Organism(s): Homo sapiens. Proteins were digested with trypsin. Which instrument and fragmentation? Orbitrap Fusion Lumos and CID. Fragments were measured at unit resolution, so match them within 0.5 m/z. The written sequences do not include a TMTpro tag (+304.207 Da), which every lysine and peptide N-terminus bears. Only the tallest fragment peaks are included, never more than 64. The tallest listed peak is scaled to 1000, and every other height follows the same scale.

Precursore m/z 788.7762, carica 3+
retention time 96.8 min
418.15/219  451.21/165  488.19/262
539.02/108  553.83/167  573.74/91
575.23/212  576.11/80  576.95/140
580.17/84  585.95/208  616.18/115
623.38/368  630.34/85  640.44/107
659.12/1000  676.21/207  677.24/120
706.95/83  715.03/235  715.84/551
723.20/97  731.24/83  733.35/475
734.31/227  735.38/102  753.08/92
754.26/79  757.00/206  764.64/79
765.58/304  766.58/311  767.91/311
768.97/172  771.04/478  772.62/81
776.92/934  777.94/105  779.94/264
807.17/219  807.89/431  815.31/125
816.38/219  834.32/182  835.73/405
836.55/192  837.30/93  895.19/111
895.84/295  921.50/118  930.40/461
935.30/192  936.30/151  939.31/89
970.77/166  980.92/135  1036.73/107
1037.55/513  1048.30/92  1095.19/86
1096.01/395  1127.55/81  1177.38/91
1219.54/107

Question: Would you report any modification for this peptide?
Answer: Yes. The peptide carries the following: oxidation on M5.

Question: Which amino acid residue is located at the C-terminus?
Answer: Arginine (R).

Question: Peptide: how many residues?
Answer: 20 residues in total.

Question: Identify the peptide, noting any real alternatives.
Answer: LPTPM(+15.99)QSLGAITTGTSTIVR
Match probability: 0.99

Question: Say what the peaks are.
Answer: b1 (418.15); y4 (488.19); y5 (575.23); y5 iso1 (576.11); b9++ (623.38); b10++ (659.12); y6 (676.21); y6 iso1 (677.24); b11++ (715.84); y7 (733.35); y7 iso1 (734.31); y15++ (753.08); b12-H2O++ (757.00); b12++ (765.58); b13++ or y8-H2O (816.38); y8 (834.32); b15++ (895.84); y9 (935.30); b19++ (1096.01)

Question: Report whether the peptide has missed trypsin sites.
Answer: No, none.

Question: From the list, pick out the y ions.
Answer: y4, y5, y6, y7, y8, y9 and y15.

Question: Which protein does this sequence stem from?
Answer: KAT8 regulatory NSL complex subunit 3 (KANSL3, Q9P2N6), residues 785 to 804.